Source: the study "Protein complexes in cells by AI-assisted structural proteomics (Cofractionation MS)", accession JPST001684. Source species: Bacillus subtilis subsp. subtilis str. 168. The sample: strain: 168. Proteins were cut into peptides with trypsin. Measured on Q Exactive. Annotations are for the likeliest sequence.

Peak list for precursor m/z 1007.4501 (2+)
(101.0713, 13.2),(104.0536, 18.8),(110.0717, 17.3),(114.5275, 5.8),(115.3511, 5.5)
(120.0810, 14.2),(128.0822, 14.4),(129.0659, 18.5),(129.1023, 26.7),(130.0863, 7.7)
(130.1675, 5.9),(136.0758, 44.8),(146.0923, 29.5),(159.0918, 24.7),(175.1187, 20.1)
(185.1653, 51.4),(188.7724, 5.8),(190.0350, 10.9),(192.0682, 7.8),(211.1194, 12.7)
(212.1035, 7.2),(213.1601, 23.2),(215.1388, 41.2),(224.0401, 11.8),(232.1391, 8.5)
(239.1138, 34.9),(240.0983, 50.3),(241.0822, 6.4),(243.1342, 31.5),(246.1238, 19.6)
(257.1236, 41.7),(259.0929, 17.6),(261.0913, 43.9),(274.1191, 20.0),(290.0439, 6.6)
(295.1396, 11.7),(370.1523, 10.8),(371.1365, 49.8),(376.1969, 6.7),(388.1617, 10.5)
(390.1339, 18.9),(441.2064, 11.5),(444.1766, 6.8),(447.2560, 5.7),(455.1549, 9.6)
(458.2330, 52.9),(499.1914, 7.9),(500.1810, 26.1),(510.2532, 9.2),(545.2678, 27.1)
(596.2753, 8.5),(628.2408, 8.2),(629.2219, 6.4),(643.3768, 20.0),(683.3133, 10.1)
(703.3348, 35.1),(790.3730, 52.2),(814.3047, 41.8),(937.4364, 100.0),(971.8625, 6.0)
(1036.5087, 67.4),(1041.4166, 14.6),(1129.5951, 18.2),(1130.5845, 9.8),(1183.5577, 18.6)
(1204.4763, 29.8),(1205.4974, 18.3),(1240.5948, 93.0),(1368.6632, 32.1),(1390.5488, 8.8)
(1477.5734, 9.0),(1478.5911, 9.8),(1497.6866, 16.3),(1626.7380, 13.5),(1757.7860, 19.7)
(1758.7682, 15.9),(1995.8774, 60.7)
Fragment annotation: none made
Candidate: no reliable match